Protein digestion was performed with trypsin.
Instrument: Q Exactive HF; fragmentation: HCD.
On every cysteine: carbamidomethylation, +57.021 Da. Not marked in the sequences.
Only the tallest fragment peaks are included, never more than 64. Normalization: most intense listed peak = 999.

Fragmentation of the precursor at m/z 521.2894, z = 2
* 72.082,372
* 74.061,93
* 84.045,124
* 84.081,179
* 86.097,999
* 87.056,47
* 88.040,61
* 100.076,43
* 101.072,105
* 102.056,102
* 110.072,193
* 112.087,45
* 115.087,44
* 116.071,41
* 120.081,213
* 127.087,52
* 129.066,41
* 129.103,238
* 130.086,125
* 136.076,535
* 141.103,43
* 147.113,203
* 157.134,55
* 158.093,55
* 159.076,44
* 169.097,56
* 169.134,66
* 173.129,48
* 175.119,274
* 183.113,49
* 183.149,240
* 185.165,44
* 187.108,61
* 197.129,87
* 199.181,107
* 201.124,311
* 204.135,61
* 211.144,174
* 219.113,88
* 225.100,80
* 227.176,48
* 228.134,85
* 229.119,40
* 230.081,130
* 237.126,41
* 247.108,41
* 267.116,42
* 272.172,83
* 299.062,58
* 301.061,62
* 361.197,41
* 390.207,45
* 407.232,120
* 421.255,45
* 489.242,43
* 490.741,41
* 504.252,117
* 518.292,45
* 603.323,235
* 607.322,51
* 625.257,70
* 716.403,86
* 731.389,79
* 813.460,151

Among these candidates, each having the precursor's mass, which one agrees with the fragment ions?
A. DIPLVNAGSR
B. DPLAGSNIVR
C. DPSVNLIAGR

Answer A: DIPLVNAGSR. b and y ions that find a matching peak: 8 for A, 2 for B and 1 for C.

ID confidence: 0.99
What each peak is: {"Imm-V": 72.08, "Imm-L/I": 86.10, "Imm-N": 87.06, "a1": 88.04, "Imm-R-NH3": 112.09, "y1-NH3": 158.09, "y1": 175.12, "a2": 201.12, "b2": 229.12, "y4": 390.21, "y8²⁺": 407.23, "y5": 504.25, "y6": 603.32, "y7": 716.40, "y8": 813.46}